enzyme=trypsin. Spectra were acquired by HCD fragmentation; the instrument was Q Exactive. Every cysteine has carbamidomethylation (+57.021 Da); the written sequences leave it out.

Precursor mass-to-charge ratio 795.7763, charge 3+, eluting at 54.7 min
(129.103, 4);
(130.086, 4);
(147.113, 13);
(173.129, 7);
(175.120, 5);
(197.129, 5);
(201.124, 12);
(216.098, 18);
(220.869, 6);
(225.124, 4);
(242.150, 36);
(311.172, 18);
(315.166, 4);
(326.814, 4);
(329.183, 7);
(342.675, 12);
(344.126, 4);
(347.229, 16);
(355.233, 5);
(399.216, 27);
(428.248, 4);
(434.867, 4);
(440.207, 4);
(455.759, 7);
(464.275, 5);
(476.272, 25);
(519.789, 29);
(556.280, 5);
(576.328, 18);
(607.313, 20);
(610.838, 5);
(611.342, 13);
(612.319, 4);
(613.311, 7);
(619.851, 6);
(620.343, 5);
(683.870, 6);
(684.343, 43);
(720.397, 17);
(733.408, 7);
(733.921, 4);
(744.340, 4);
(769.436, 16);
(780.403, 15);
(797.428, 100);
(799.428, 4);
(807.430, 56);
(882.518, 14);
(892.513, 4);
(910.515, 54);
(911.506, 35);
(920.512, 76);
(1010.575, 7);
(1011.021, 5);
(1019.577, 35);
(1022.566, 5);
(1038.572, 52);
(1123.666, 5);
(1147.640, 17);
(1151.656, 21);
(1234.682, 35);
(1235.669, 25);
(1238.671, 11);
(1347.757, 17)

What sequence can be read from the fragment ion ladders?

Neutral mass 2384.307 Da (precursor m/z 795.7763, 3+).

y series from the C-terminal end, starting value H2O + H+ (19.018):
y1 147.113: +128.095 = K
y3 347.229: +200.116 = a gap that could be L/I + S, or T + V
y4 476.272: +129.043 = E
y5 607.313: +131.041 = M
y6 720.397: +113.084 = L/I
y7 807.430: +87.033 = S
y8 920.512: +113.082 = L/I
y9 1019.577: +99.065 = V
y10 1147.640: +128.063 = Q
y11 1234.682: +87.042 = S
y12 1347.757: +113.075 = L/I
From the last y ion up to MH+: 1037.56 = a gap of unknown composition

Beginning at a proton (1.007), read the b ions from the N-terminus:
b 613.311: +612.304 = a gap of unknown composition
b 684.343: +71.032 = A
b 797.428: +113.085 = L/I
b 910.515: +113.087 = L/I
b 1038.572: +128.057 = Q
b 1151.656: +113.084 = L/I

Together the steps give {612.304}ALLQLSQVLSLME{200.116}K, with each open stretch written as its mass. Read L as L or I.

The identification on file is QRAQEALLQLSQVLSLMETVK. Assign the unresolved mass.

612.304: QRAQE, 612.298 by calculation
200.116: TV, 200.116 by calculation
Its calculated mass is 2384.310 Da, and the precursor gives 2384.307.

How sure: 99%
Annotated peaks: b7 at 797.428, y8 at 920.512, y7 at 807.430, b8 at 910.515, b9 at 1038.572, b6 at 684.343, int(LQ) at 242.150, y11 at 1234.682, y9 at 1019.577, b9^2 at 519.789, b7^2 at 399.216, y4 at 476.272, b10 at 1151.656, y5 at 607.313, int(SQ) at 216.098, int(QLS-H2O) at 311.172, b10^2 at 576.328, y12 at 1347.757, y6 at 720.397, y10 at 1147.640, a7 at 769.436, y3 at 347.229, b7-NH3 at 780.403, a8 at 882.518, y1 at 147.113, b6^2 at 342.675, int(LS) at 201.124, b13^2 at 733.408, a9 at 1010.575, b5 at 613.311, b8^2 at 455.759, int(LS-CO) at 173.129, int(QLS) at 329.183, b11^2 at 619.851, b12^2 at 683.870, b11-H2O^2 at 610.838, a10 at 1123.666, int(LLQ) at 355.233, int(SQV) at 315.166, int(LSQV) at 428.248, y1-H2O at 129.103, y1-NH3 at 130.086